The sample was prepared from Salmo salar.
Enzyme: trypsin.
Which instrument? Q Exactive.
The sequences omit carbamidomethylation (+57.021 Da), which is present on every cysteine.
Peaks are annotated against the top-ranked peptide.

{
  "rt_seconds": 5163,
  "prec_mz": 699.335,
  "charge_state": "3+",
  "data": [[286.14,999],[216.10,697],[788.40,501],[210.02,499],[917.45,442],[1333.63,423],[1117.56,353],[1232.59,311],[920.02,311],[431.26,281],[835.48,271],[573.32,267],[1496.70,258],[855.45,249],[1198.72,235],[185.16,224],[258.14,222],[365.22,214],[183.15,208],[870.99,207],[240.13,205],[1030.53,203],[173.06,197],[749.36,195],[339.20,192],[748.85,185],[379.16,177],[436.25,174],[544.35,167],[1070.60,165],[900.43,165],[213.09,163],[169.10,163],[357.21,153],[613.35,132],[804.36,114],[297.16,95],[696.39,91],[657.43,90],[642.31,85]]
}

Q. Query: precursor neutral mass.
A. Using (m/z − 1.00728) × 3, the mass is 2094.983 Da.

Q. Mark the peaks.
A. b3 = 286.14, int. SQ = 216.10, y7 = 788.40, y8 = 917.45, y12 = 1333.63, y10 = 1117.56, y11 = 1232.59, y5 = 573.32, y13 = 1496.70, a3 = 258.14, y3 = 365.22, y9 = 1030.53, b2 = 173.06, y13++ = 748.85, int. SQY = 379.16, y4 = 436.25, y8-NH3 = 900.43, y14-NH3++ = 804.36

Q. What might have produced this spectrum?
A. GDLVSQYTDSLESQHAFAK
Est. probability: 99%

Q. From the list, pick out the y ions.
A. y3, y4, y5, y7, y8, y9, y10, y11, y12 and y13.